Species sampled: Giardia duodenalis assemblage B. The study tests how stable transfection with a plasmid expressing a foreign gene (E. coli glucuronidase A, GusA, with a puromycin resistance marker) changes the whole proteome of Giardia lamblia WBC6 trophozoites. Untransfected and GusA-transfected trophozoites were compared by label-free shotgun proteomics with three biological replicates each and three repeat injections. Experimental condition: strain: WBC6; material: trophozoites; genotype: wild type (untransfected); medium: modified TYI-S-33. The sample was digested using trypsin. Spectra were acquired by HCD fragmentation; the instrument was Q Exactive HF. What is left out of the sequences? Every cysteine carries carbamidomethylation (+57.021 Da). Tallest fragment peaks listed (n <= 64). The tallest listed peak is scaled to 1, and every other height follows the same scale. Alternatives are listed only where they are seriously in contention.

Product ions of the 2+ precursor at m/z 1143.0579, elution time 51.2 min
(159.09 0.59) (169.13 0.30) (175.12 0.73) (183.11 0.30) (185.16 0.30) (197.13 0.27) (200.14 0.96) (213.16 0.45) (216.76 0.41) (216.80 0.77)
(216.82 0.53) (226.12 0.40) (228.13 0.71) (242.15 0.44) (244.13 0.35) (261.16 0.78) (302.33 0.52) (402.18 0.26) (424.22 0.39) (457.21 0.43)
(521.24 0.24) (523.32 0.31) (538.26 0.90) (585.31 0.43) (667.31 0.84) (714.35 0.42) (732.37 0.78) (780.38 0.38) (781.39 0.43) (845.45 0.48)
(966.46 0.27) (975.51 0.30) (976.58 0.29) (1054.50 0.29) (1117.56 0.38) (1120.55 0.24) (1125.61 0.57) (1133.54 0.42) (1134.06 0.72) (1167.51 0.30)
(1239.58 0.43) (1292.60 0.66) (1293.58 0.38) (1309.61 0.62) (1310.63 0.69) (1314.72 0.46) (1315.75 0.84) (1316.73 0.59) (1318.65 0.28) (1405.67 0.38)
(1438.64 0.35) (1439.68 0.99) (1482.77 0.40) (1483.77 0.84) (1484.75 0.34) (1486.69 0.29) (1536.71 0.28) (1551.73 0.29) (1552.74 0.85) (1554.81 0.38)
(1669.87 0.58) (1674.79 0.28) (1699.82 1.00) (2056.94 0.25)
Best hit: LNSGTIYMIGDSLTSDVTGANR
How sure: fairly confident
Alternative assignments: none found
Mods: none
Molecular formula: C95H157N27O36S
Monoisotopic mass: 2284.1005 Da
Share of listed intensity explained: 23%
Observed mass: 2284.101 Da
Order taken from the database: L1-N2, S3-I6, G10-D11, S12-S15, D16-N21
Peaks accounted for: 175.12: y1, 200.14: a2, 228.13: b2, 714.35: y7-H2O, 732.37: y7, 975.51: b9-H2O, 1120.55: y11, 1134.06: prec-H2O^2, 1292.60: y13, 1405.67: y14, 1536.71: y15, 1699.82: y16